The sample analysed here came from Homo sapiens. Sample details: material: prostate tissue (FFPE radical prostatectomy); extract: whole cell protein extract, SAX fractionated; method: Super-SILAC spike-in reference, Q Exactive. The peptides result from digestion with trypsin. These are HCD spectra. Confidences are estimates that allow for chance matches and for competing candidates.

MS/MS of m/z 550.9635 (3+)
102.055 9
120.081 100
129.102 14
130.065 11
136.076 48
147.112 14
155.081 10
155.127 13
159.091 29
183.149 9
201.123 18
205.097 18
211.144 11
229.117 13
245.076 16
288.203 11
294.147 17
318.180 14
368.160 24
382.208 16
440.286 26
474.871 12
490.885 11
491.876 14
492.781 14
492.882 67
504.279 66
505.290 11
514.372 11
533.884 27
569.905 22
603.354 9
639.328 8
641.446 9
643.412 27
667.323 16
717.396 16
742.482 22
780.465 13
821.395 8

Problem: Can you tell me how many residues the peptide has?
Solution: It contains 14 residues.

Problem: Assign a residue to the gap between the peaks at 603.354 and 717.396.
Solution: The residue mass of asparagine (N) is 114.043, which matches the gap of 114.042.

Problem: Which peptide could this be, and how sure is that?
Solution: YGFLWPGLNVPLM(ox)K
P(correct): 0.99

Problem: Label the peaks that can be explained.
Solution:
mz,ion
120.08,immonium F
504.28,y4
136.08,immonium Y
159.09,immonium W
440.29,y4-CH4SO
368.16,b3
205.10,int GF
294.15,y2
382.21,int PGLN
717.40,y6
667.32,b5
147.11,y1
492.78,y9++
318.18,int GFL
129.10,y1-H2O
211.14,int PL
155.08,int PG
183.15,int PL-CO
603.35,y5
821.40,b7
639.33,a5

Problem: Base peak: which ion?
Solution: m/z 120.081 is assigned as immonium F, that is, the immonium ion of phenylalanine.

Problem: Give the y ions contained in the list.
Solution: y1, y2, y4, y5, y6 and y9.

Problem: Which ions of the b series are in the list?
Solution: b3, b5 and b7.